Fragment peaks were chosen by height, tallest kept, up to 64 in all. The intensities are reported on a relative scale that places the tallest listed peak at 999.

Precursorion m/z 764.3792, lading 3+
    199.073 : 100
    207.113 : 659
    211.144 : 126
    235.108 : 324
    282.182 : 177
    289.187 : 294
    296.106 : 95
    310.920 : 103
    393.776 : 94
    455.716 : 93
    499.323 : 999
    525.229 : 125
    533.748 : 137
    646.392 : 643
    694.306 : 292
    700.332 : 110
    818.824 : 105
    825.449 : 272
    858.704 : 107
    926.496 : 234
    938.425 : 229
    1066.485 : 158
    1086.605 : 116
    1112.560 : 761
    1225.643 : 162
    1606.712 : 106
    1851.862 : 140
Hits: no reliable match
Observed mass: 2290.116 Da

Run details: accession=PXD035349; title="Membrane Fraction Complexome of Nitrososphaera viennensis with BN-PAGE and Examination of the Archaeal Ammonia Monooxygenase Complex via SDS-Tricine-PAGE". The material is from Nitrososphaera viennensis EN76. Sample conditions: strain: EN76; material: membrane fraction; medium: freshwater medium with ammonium chloride and pyruvate; setting: continuous bioreactor culture; extract: n-dodecyl-beta-D-maltoside solubilised membrane proteins, gel bands. Protease used: trypsin. Acquisition was done on Q Exactive HF. Charge deconvolution was applied to those fragments whose charge was readable.